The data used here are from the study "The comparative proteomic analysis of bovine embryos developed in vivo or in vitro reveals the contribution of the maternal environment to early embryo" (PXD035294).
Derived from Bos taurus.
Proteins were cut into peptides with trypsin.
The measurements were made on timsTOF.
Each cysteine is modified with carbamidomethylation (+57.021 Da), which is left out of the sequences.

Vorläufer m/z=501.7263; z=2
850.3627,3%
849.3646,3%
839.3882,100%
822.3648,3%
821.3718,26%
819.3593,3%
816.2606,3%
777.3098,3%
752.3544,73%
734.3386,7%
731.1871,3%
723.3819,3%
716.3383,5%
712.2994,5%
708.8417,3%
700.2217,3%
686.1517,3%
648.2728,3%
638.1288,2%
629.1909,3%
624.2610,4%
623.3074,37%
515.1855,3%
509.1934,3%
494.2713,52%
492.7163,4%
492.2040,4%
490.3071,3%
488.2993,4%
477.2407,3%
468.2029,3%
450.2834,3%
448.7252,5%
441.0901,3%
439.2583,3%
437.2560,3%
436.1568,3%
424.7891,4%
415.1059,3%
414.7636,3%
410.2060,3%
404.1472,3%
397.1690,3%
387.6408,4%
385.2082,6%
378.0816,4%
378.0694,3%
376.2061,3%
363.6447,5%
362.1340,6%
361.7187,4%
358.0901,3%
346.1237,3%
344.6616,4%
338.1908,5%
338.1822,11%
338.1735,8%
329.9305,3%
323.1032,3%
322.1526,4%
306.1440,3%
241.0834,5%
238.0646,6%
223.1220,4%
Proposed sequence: YSEEGVYR, firm, 99%
Modified residues: none
Monoisotopic mass: 1001.4454 Da
Precursor error: -7.4 ppm
Matched intensity: 64%
Backbone bonds with an ion: 6 of 7
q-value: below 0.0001
Protein's organism: Bos taurus
Measured neutral mass: 1001.438 Da
Stretches of unproven order: Y7-R8
Labelled peaks:
m/z 338.1822: y_2
m/z 346.1237: internal-SEE
m/z 362.1340: b_3-H2O
m/z 437.2560: y_3
m/z 477.2407: y_4-NH3
m/z 492.7163: p-H2O^2
m/z 494.2713: y_4
m/z 509.1934: b_4
m/z 623.3074: y_5
m/z 734.3386: y_6-H2O
m/z 752.3544: y_6
m/z 821.3718: y_7-H2O
m/z 822.3648: y_7-NH3
m/z 839.3882: y_7